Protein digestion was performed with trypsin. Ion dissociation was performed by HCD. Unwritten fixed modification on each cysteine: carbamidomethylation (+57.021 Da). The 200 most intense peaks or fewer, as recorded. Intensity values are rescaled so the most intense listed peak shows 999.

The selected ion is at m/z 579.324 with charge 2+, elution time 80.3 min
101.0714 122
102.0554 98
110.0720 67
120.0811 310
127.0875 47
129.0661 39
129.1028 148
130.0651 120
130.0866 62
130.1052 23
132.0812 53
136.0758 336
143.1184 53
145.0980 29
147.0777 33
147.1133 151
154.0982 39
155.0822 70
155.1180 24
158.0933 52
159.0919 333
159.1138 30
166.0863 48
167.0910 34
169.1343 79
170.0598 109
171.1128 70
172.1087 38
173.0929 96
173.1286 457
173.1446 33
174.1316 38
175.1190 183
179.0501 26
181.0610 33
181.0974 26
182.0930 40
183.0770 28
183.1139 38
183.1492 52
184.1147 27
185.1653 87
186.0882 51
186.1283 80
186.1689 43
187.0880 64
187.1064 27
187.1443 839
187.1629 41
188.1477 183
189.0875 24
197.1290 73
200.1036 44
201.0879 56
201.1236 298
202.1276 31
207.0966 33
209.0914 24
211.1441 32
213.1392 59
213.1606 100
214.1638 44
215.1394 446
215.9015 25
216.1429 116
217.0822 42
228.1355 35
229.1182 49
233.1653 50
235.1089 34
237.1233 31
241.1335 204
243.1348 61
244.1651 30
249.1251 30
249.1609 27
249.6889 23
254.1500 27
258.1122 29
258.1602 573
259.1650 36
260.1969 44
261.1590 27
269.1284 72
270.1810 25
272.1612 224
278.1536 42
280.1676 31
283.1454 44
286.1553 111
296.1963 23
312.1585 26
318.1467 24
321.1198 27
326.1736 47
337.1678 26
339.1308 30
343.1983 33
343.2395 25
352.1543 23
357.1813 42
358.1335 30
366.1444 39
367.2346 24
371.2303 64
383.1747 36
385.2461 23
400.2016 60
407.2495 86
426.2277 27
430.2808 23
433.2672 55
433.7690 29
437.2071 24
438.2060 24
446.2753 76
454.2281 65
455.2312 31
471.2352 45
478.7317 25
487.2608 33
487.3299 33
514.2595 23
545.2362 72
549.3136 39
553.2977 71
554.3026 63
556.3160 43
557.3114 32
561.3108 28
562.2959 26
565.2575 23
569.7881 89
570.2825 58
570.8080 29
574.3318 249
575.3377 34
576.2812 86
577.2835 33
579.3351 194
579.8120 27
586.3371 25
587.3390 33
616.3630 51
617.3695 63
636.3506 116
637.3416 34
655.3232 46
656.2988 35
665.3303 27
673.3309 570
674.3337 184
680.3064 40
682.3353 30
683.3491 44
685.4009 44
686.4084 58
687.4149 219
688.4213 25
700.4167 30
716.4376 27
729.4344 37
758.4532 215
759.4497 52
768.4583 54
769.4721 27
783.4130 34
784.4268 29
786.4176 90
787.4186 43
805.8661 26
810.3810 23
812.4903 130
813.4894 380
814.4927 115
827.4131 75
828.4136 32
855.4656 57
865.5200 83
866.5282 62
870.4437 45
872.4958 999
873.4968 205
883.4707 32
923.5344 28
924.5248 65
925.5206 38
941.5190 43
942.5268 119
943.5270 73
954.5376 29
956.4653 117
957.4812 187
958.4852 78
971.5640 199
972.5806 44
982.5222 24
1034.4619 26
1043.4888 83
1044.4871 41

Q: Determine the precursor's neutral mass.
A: First m/z − 1.00728, then × 2: 1156.633 Da.

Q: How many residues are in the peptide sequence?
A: Length: 10 residues.

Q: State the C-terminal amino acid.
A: Arginine (R)

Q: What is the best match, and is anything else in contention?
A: WVNAIQSAIR
Confidence in the match: 99%

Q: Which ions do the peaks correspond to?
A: 101.0714 Q immonium | 158.0933 y1-NH3 | 159.0919 W immonium | 175.1190 y1 | 254.1500 SAI-H2O internal | 258.1602 a2 | 259.1650 a2 isotope | 272.1612 SAI internal | 286.1553 b2 | 383.1747 b3-NH3 | 400.2016 b3 | 446.2753 y4 | 471.2352 b4 | 556.3160 y5-H2O | 570.8080 p-NH3 2+ | 574.3318 y5 | 575.3377 y5 isotope | 687.4149 y6 | 688.4213 y6 isotope | 758.4532 y7 | 759.4497 y7 isotope | 855.4656 y8-NH3 | 870.4437 b8 | 872.4958 y8 | 873.4968 y8 isotope | 954.5376 y9-NH3 | 971.5640 y9

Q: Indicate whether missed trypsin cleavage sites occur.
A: None.

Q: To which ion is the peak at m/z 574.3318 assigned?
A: What appears at m/z 574.3318 is y5, namely the last 5 residues (QSAIR), charge 1+.

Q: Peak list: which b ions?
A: b2, b3, b4 and b8.